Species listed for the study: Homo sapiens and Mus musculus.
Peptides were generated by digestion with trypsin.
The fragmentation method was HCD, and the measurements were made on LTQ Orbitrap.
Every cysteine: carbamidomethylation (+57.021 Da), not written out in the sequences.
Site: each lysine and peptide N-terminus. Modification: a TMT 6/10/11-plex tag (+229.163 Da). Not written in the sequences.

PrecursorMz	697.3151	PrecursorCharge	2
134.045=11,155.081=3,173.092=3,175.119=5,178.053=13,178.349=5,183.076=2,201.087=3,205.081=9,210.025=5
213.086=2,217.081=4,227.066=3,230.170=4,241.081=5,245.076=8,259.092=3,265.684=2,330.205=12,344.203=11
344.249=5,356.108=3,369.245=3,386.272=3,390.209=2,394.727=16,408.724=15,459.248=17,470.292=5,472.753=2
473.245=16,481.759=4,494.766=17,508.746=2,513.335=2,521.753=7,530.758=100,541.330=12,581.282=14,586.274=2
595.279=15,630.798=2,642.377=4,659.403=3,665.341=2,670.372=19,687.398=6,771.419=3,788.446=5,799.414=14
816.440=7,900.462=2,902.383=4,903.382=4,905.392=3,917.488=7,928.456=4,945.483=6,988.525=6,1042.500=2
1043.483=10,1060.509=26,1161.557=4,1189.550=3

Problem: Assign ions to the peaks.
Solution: 134.045 y1 +D, 205.081 y2 +A, 386.272 b1 +R, 687.398 b4 +TAE, 816.440 b5 +E, 408.724 b5(2+), 945.483 b6 +E, 473.245 b6(2+), 1060.509 b7 +D, 530.758 b7(2+), 1189.550 b8 +E, 595.279 b8(2+), 630.798 b9(2+) +A, 470.292 b2-NH3, 541.330 b3-NH3, 670.372 b4-NH3, 799.414 b5-NH3, 928.456 b6-NH3, 1042.500 b7-H2O, 1043.483 b7-NH3, 521.753 b7-H2O(2+), 586.274 b8-H2O(2+), 659.403 a4, 788.446 a5, 917.488 a6, 1161.557 a8, 155.081 int(TA-H2O), 173.092 int(TA), 183.076 int(AE-H2O), 201.087 int(AE), 217.081 int(ED-CO), 227.066 int(ED-H2O), 241.081 int(EE-H2O), 245.076 int(ED), 259.092 int(EE), 230.170 whole tag

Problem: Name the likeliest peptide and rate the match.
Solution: RTAEEEDEAD
Estimated probability: 99%

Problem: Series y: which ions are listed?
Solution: y1 and y2.